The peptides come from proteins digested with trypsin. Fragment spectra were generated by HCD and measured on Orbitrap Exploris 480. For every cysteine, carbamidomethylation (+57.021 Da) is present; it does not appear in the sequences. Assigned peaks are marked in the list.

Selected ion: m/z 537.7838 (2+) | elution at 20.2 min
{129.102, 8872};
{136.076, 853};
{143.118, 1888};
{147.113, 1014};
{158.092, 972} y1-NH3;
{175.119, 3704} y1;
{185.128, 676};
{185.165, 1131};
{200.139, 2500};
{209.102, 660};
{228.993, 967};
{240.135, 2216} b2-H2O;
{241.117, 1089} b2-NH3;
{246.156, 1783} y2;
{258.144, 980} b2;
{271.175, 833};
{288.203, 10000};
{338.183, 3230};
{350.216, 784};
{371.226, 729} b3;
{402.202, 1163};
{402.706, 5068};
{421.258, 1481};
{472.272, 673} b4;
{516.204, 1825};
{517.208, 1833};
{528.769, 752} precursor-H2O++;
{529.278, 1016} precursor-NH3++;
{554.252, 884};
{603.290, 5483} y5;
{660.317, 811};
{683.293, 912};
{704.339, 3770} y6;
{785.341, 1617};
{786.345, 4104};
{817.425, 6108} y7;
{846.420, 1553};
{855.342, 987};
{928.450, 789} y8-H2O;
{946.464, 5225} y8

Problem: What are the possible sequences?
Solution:
1. KEITPMEAR - secure, 99%

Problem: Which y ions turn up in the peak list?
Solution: y1, y2, y5, y6, y7 and y8.

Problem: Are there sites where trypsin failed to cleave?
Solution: It contains 1, located after K1.